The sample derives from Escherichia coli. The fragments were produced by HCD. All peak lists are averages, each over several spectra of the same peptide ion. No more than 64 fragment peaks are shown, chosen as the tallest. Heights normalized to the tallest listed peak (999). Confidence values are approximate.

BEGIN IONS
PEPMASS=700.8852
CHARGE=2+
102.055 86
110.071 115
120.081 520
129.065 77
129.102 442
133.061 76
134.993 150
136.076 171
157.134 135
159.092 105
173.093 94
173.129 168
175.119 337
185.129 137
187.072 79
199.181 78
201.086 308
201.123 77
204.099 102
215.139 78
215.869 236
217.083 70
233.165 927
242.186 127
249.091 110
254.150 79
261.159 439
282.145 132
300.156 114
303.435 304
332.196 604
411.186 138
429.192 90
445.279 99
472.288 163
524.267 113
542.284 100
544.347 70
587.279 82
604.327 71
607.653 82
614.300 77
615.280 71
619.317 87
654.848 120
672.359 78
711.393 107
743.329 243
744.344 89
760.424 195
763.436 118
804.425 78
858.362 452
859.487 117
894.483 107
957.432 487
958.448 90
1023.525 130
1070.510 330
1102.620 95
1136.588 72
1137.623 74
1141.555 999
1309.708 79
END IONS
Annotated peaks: 102.055 a1, 173.093 a2, 187.072 y2-NH3, 201.086 b2, 204.099 y2, 282.145 b3-H2O, 300.156 b3, 332.196 y3, 411.186 b4-H2O, 429.192 b4, 445.279 y4, 524.267 b5-H2O, 542.284 b5, 544.347 y5, 760.424 y7, 859.487 y8
Top candidate: EAVEIVSEVLKNA (confidence 99%)
Modifications: none | Chemical formula: C61H105N15O22 | Cleavages seen: 9 of 12 | Order not shown by the fragments: E1-A2, S7-E8, N12-A13